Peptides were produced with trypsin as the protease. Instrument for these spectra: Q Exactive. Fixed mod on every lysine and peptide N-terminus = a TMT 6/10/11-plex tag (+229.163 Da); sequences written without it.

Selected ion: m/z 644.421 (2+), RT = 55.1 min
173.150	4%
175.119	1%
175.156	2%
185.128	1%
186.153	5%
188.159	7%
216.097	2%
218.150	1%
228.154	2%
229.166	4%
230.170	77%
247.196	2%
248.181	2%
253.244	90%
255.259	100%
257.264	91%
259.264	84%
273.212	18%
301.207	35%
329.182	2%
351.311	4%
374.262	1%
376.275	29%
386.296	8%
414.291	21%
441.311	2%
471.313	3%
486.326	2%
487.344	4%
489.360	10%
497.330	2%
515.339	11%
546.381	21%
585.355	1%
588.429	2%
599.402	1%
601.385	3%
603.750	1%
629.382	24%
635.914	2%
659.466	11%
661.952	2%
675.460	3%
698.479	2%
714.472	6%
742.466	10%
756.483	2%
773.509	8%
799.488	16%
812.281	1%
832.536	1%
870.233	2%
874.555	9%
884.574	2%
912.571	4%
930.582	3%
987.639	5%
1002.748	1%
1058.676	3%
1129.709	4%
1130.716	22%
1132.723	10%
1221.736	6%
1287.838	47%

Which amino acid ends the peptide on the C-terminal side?
Lysine (K)

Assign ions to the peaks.
376.275 is y1, 489.360 is y2, 546.381 is y3, 659.466 is y4, 773.509 is y5, 874.555 is y6, 987.639 is y7, 301.207 is b1, 414.291 is b2, 515.339 is b3, 629.382 is b4, 742.466 is b5, 799.488 is b6, 912.571 is b7, 756.483 is y5-NH3, 497.330 is b3-H2O, 273.212 is a1, 386.296 is a2, 487.344 is a3, 601.385 is a4, 714.472 is a5, 884.574 is a7, 635.914 is precursor-NH3(2+), 1287.838 is precursor, 329.182 is internal LTN, 230.170 is intact tag

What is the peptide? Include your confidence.
1. ALTNLGLK, probability 99%

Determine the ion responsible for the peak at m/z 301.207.
The signal at m/z 301.207 is annotated b1: the first residue (A), charge 1+.

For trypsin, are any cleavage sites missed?
There are none.